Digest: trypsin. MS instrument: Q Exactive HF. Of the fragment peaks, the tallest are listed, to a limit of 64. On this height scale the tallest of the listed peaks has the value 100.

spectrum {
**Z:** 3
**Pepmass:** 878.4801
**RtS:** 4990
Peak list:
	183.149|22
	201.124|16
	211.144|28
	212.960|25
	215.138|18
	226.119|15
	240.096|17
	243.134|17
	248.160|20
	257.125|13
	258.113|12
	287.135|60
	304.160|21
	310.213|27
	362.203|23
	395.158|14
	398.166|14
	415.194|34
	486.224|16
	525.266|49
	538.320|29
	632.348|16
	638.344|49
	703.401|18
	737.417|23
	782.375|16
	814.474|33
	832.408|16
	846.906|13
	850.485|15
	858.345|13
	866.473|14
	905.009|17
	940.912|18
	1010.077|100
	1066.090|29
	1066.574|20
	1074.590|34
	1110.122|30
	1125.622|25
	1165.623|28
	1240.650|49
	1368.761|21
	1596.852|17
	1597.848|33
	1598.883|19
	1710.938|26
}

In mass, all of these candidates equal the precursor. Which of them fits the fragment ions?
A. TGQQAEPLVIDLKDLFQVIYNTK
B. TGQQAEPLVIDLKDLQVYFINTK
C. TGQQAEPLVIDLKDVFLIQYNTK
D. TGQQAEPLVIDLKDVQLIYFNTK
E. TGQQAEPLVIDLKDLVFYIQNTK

A: TGQQAEPLVIDLKDLFQVIYNTK. In terms of matched b and y ions, the counts are 16 for A, 13 for B, 14 for C, 13 for D and 13 for E.

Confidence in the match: almost certain
Peak assignments:
- 183.149: int(PL-CO)
- 211.144: int(PL)
- 248.160: y2
- 257.125: int(QQ)
- 287.135: b3
- 310.213: int(PLV)
- 362.203: y3
- 398.166: b4-NH3
- 415.194: b4
- 486.224: b5
- 525.266: y4
- 538.320: int(PLVID)
- 638.344: y5
- 737.417: y6
- 905.009: y15^2
- 1010.077: y17^2
- 1066.090: y18-NH3^2
- 1074.590: y18^2
- 1110.122: y19^2
- 1125.622: y9
- 1165.623: y20-NH3^2
- 1240.650: y10
- 1368.761: y11
- 1596.852: y13